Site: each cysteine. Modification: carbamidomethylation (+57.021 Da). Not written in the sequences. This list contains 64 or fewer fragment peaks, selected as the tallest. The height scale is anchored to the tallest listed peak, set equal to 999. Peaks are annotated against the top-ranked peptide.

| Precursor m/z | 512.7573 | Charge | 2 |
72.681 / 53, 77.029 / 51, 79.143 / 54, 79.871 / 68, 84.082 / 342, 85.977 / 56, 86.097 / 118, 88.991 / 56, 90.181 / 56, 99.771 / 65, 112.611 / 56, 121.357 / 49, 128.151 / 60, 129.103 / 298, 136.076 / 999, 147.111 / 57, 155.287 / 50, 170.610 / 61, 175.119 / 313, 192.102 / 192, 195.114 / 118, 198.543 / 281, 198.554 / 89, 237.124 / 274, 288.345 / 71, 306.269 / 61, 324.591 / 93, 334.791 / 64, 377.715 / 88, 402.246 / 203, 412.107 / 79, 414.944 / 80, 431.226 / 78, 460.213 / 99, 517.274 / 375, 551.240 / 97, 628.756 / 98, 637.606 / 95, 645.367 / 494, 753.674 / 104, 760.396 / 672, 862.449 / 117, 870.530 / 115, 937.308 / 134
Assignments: y1 = 175.119 | y3 = 402.246 | y4 = 517.274 | y5 = 645.367 | y6 = 760.396 | y7^2 = 431.226 | a2 = 237.124 | imm. K-NH3 = 84.082 | imm. L/I = 86.097 | imm. Y = 136.076
Call: YTDKDNIR
Conf.: 0.99
Modifications: none
Error: +1.5 ppm
Matched intensity: 55%
Neutral mass: 1023.500 Da
Residues whose order the peaks leave open: N6-I7

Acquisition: Species: Schistosoma mansoni. Conditions of this sample: material: esophageal fragment; time: adult, 45 days after mouse infection. Protease used: trypsin.